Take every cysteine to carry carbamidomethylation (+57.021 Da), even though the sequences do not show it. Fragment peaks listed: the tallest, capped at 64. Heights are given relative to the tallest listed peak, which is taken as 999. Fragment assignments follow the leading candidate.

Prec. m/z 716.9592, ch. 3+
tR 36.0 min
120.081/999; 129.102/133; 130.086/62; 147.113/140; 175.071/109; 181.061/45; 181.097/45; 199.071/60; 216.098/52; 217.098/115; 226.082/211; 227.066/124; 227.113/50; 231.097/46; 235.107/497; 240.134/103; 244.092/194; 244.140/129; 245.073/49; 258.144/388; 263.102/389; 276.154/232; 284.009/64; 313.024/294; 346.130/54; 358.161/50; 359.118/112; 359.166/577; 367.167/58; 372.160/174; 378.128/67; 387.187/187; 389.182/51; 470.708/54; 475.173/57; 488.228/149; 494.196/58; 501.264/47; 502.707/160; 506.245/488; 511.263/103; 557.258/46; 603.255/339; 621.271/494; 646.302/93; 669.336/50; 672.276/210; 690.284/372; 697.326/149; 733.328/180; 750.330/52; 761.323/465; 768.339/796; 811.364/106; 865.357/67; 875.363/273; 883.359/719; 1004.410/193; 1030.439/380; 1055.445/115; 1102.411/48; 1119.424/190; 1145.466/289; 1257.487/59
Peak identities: [(147.113, "y(1) +K"), (276.154, "y(2) +E"), (506.245, "y(4) +TE"), (621.271, "y(5) +D"), (768.339, "y(6) +F"), (883.359, "y(7) +D"), (1030.439, "y(8) +F"), (1145.466, "y(9) +D"), (359.166, "b(3) +DSR"), (603.255, "b(5) +PM[Oxidation]"), (690.284, "b(6) +S"), (761.323, "b(7) +A"), (875.363, "b(8) +N"), (1004.410, "b(9) +E"), (502.707, "b(9) 2+"), (1119.424, "b(10) +D"), (129.102, "y(1)-H2O"), (130.086, "y(1)-NH3"), (258.144, "y(2)-H2O"), (387.187, "y(3)-H2O"), (488.228, "y(4)-H2O"), (750.330, "y(6)-H2O"), (865.357, "y(7)-H2O"), (1257.487, "y(10)-NH3"), (672.276, "b(6)-H2O"), (697.326, "b(7)-CH4SO"), (372.160, "b(7)-H2O 2+"), (811.364, "b(8)-CH4SO"), (494.196, "b(9)-NH3 2+"), (1102.411, "b(10)-NH3"), (175.071, "a(2)"), (733.328, "a(7)"), (216.098, "NE-CO internal"), (226.082, "NE-H2O internal"), (231.097, "TE internal"), (235.107, "DF-CO internal"), (244.092, "NE internal"), (244.140, "SR internal"), (263.102, "DF internal"), (359.118, "NED internal"), (378.128, "DFD internal"), (120.081, "imm. F")]
Assignment: DSRPM[Oxidation]SANEDFDFDTEEK (prob. 0.99)
Modifications: oxidation on M5 | Calculated monoisotopic mass: 2147.8590 Da | Bonds covered: 13 of 17 | From protein: Putative ankyrin repeat domain-containing protein 26-like protein (ANKRD26P1, Q6NSI1) | Location: 275-292 | Organism: Homo sapiens | Precursor neutral mass: 2147.856 Da | Stretches of unproven order: D1-R3, P4-M5, T15-E16

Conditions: Taxon: Homo sapiens. The fragmentation method was HCD.